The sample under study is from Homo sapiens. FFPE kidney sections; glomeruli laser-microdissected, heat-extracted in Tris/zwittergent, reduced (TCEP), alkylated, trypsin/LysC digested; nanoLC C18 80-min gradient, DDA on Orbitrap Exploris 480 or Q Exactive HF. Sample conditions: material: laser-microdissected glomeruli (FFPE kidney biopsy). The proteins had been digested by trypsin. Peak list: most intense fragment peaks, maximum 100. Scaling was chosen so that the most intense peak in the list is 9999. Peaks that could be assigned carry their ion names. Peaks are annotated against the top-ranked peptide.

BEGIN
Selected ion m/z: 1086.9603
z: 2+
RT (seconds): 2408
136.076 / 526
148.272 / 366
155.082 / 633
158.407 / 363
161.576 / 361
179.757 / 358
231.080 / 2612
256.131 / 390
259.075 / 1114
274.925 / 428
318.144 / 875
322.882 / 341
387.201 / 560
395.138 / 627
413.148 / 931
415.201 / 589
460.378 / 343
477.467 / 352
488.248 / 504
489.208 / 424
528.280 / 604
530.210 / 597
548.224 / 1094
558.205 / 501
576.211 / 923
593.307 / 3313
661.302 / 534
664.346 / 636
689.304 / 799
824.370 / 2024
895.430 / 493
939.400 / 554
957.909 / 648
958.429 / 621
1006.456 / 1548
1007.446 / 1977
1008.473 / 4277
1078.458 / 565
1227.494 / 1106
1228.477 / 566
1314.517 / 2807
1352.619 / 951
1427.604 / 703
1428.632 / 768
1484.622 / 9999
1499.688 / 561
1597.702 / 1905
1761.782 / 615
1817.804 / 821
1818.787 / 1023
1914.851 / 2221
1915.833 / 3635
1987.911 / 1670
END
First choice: not identified
Measured neutral mass: 2171.906 Da